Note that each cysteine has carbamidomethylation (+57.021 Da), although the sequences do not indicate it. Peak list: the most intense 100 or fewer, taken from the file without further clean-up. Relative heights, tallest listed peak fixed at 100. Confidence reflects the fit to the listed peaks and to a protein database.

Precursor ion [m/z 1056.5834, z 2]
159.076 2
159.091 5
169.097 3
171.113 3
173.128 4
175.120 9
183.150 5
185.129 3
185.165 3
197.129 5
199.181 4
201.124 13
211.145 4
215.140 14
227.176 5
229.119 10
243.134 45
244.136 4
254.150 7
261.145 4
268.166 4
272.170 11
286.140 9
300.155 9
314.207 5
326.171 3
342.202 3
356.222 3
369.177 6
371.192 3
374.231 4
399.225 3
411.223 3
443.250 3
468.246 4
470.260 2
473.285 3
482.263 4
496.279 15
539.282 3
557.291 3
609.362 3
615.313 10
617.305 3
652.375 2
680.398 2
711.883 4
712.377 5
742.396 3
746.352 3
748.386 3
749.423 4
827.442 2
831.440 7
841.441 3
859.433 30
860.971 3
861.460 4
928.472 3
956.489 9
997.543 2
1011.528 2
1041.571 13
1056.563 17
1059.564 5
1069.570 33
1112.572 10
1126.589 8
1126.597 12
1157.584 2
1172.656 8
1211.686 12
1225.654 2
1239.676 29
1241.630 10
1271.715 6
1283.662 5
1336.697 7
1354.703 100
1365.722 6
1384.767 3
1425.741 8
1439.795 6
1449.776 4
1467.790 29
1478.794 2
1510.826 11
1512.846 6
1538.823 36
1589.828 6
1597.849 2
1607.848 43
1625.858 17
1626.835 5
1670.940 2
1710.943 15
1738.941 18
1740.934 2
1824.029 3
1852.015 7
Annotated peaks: 159.076 = int AS, 171.113 = int IG, 173.128 = int SL-CO, 183.150 = int PI-CO, 185.129 = int LA, 199.181 = int LL-CO, 201.124 = int SL, 211.145 = int PI, 215.140 = a(2), 227.176 = int LL, 229.119 = int ID, 243.134 = b(2), 244.136 = b(2) M+1, 261.145 = y(2), 268.166 = int PIG, 286.140 = int GID, 300.155 = int DLA, 314.207 = int SLL, 326.171 = b(3)-H2O, 342.202 = int IDL, 356.222 = y(3)-H2O, 374.231 = y(3), 399.225 = int IGID, 443.250 = int SLLE, 496.279 = int PIGID, 609.362 = int PIGIDL, 615.313 = b(5), 831.440 = a(7), 859.433 = b(7), 860.971 = b(16)-H2O²⁺, 861.460 = b(16)-NH3²⁺, 956.489 = b(8), 1041.571 = a(9), 1069.570 = b(9), 1126.589 = b(10), 1211.686 = a(11), 1239.676 = b(11), 1336.697 = b(12)-H2O, 1354.703 = b(12), 1439.795 = a(13), 1449.776 = b(13)-H2O, 1467.790 = b(13), 1510.826 = a(14), 1538.823 = b(14), 1607.848 = b(15)-H2O, 1625.858 = b(15), 1710.943 = a(16), 1738.941 = b(16), 1824.029 = a(17), 1852.015 = b(17)
Hits:
1. LETDRPFPIGIDLASLLEL: 0.99
PTMs: none
Formula: C97H158N22O30
Calculated monoisotopic mass: 2111.1514 Da
Intensity explained: 73%
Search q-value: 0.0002
From protein: Putative restriction endonuclease domain-containing protein (SRIMR7_21880, A0ABY3Z3B2)
Residues: 183-201
Precursor neutral mass: 2111.152 Da

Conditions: Source species: Streptomyces rimosus subsp. rimosus. The sample: material: cells. Digestion of the proteins employed trypsin. Source instrument: Q Exactive HF. The software merged each recognised isotope cluster into one peak at charge 1.